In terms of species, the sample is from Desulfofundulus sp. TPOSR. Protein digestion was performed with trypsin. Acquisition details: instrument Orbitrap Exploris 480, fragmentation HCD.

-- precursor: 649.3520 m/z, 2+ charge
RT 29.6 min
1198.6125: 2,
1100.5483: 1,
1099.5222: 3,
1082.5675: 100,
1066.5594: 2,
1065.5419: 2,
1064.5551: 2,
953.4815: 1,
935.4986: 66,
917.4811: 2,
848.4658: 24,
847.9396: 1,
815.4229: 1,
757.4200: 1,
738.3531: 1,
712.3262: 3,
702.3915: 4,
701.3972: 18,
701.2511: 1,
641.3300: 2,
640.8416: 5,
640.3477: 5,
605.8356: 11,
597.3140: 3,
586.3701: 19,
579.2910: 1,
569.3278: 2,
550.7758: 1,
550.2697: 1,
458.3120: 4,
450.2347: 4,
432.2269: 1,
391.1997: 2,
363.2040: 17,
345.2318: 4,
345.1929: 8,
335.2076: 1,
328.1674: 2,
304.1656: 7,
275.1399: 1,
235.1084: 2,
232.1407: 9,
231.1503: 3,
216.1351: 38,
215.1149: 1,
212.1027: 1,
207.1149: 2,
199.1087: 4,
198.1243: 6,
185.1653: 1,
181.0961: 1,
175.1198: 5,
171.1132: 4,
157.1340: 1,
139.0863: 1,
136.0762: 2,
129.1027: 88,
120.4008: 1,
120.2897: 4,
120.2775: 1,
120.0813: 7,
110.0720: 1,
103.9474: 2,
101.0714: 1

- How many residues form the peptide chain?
  The peptide has 11 residues.

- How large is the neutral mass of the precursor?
  Computed: 1296.689 Da. Method: (m/z − 1.00728) × 2.

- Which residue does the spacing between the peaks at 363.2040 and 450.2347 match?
  The gap comes to 87.0307. The residue that fits is serine (S), residue mass 87.0320.

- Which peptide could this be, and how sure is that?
  SKFSFDQIIGR
Match probability: 99%
Not ruled out: none

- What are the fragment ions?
  1082.5675 is y9, 935.4986 is y8, 216.1351 is b2, 848.4658 is y7, 586.3701 is y5, 701.3972 is y6, 363.2040 is b3, 605.8356 is y10++, 232.1407 is y2, 345.1929 is b3-H2O, 120.0813 is Imm-F, 198.1243 is b2-H2O, 175.1198 is y1, 640.8416 is prec-NH3++, 640.3477 is prec-H2O++, 458.3120 is y4, 450.2347 is b4, 171.1132 is int(IG), 199.1087 is b2-NH3, 712.3262 is b6, 1064.5551 is y9-H2O, 917.4811 is y8-H2O, 207.1149 is int(FS-CO), 235.1084 is int(FS), 1065.5419 is y9-NH3, 1066.5594 is b9, 335.2076 is a3, 432.2269 is b4-H2O, 579.2910 is b5-H2O, 215.1149 is y2-NH3, 953.4815 is b8, 101.0714 is Imm-Q

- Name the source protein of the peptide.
  Transcriptional regulator containing PAS, AAA-type ATPase, and DNA-binding Fis domains (SAMN02745219_03001, A0A1M6KYL2, Desulfofundulus thermosubterraneus), residues 267 to 277.

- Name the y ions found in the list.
  y1, y2, y4, y5, y6, y7, y8, y9 and y10.

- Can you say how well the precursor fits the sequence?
  Calculated m/z: 649.3486; error: +5.2 ppm.

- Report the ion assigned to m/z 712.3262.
  The m/z 712.3262 peak is b6, meaning the first 6 residues (SKFSFD), charge 1+.